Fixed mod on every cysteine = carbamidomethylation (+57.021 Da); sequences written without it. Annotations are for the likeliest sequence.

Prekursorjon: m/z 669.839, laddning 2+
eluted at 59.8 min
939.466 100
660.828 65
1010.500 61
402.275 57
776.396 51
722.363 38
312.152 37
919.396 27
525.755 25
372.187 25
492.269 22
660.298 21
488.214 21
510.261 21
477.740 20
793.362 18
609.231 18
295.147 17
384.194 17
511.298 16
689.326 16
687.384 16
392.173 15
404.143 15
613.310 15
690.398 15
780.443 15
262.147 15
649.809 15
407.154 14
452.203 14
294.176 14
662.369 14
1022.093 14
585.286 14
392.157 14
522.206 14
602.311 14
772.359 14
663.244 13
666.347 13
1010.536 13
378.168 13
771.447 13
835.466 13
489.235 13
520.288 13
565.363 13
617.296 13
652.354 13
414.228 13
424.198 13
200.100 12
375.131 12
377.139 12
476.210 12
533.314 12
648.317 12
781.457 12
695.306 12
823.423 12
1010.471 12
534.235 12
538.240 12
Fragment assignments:
y4	402.275
y5	533.314
y7	776.396
y8	939.466
y9	1010.500
b3-NH3	312.152
b6-H2O	660.298
b8-H2O	919.396
precursor-H2O^2+	660.828
int DQM	375.131
int YDQ	407.154
Call: QSLAYDQMIAAK (90%)
Molecular formula: C58H95N15O19S
Monoisotopic mass: 1337.6649 Da
Bonds covered: 5 of 11
Organism: Schizosaccharomyces pombe
Observed mass: 1337.663 Da
Order not fixed by the main ion series: Q1-L3, D6-Q7, I9-K12

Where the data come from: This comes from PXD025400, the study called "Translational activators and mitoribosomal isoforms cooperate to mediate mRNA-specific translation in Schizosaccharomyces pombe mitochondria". Species: Schizosaccharomyces pombe 927. The sample: material: mitochondria; extract: anti-cMyc immunoprecipitate. Proteins were proteolysed with trypsin. Instrument for these spectra: timsTOF Pro.